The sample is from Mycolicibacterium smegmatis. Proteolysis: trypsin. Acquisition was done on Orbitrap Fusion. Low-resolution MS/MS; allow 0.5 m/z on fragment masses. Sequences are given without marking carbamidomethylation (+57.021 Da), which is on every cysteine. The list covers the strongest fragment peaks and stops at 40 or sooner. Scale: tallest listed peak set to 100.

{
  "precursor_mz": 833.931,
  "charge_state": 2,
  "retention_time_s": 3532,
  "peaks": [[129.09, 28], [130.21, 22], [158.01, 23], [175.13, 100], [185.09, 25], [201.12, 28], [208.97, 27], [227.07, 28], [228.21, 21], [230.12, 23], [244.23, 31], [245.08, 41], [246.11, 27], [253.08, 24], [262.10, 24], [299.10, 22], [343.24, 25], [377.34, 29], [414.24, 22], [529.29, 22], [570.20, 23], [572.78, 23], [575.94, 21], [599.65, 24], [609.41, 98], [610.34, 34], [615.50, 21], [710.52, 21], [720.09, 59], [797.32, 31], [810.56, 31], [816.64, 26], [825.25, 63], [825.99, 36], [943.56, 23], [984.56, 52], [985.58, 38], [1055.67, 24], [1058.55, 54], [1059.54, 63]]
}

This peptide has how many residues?
It has 14 residues.

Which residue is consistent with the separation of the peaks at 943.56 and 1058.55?
Difference 114.99, in line with aspartate (D) (residue mass 115.03).

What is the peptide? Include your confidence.
1) VENALRPYDLSFSR (99%)

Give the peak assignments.
y1: 175.13
y2: 262.10
y5: 609.41
y8: 984.56
y12^2: 720.09
b3: 343.24
b4: 414.24
b8: 943.56
b9: 1058.55
y2-H2O: 244.23
a2: 201.12
p-H2O^2: 825.25
y5 isotope: 610.34
y8 isotope: 985.58

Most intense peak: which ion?
That's y1 at m/z 175.13, in other words the last residue (R), charge 1+.

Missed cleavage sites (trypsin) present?
It has none.

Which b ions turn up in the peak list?
b3, b4, b8 and b9.

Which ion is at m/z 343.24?
The identity of the m/z 343.24 peak is b3: the first 3 residues (VEN), charge 1+.